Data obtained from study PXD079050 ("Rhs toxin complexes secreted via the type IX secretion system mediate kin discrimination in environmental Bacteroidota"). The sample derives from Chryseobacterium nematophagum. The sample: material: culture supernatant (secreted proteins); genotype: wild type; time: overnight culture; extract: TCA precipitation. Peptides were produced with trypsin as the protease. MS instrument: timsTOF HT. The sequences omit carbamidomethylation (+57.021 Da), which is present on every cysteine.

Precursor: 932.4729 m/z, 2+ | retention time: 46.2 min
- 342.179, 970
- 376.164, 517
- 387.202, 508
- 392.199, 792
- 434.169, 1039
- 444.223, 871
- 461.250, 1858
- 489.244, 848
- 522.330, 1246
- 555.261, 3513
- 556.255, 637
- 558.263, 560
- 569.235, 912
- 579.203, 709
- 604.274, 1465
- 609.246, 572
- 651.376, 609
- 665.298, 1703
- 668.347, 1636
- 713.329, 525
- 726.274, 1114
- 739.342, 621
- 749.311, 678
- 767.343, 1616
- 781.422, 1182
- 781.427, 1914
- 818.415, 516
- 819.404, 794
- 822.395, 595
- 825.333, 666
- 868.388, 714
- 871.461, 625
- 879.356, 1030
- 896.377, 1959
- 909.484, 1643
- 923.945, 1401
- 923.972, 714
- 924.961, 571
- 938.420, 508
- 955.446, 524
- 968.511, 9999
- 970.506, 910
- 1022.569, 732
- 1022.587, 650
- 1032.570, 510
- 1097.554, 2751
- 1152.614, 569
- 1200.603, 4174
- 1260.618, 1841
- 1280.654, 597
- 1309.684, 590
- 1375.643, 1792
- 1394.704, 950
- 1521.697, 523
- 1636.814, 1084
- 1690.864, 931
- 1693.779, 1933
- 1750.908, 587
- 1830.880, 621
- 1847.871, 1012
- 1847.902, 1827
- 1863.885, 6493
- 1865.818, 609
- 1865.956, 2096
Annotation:
342.18 b3
392.20 y3
555.26 y4
668.35 y5
713.33 b6
781.43 y6
825.33 b7-NH3
909.48 y7
923.95 p-NH3 2+
938.42 b8-NH3
955.45 b8
1022.57 y8
1280.65 y10
1309.68 b11
1394.70 y11
1636.81 y13
Sequence: NLNQNEEIQLIYNMK
Certainty: confident
Could also be: -
Theoretical neutral mass: 1862.9196 Da
Error: +6.2 ppm
Cleavages seen: 11 of 14
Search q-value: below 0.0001